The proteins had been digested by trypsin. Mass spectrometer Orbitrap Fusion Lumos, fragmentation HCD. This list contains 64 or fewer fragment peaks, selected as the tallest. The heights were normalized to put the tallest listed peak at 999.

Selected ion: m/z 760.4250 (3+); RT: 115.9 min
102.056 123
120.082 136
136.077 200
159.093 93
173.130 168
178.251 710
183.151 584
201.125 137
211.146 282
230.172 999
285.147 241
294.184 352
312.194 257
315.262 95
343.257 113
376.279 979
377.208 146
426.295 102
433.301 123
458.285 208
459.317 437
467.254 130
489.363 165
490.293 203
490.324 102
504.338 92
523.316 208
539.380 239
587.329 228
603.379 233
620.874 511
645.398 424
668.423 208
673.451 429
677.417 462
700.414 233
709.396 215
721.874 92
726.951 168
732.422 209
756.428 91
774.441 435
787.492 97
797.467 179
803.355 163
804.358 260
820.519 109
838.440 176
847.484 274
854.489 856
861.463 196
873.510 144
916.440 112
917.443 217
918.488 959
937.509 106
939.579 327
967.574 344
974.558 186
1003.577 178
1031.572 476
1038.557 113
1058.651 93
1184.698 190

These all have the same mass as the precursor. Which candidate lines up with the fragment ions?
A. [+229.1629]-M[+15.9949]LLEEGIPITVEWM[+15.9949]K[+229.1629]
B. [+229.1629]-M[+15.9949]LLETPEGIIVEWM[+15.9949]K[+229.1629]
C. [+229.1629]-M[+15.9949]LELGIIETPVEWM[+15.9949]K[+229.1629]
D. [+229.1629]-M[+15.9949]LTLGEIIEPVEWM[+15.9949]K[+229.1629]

Option A: [+229.1629]-M[+15.9949]LLEEGIPITVEWM[+15.9949]K[+229.1629]. Match counts for b and y ions: 13 for A, 9 for B, 8 for C and 8 for D.

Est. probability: 99%
Fragment annotation:
102.056	Imm-E
159.093	Imm-W
230.172	tag ion
294.184	internal-PIT-H2O
312.194	internal-PIT
376.279	y1
377.208	b1
426.295	b2-CH4SO
459.317	y2-CH4SO
490.293	b2
523.316	y2
539.380	b3-CH4SO
603.379	b3
645.398	y3-CH4SO
668.423	b4-CH4SO
709.396	y3
732.422	b4
774.441	y4-CH4SO
797.467	b5-CH4SO
838.440	y4
854.489	b6-CH4SO
861.463	b5
873.510	y5-CH4SO
918.488	b6
937.509	y5
967.574	b7-CH4SO
974.558	y6-CH4SO
1003.577	a7
1031.572	b7
1038.557	y6
1184.698	y8-CH4SO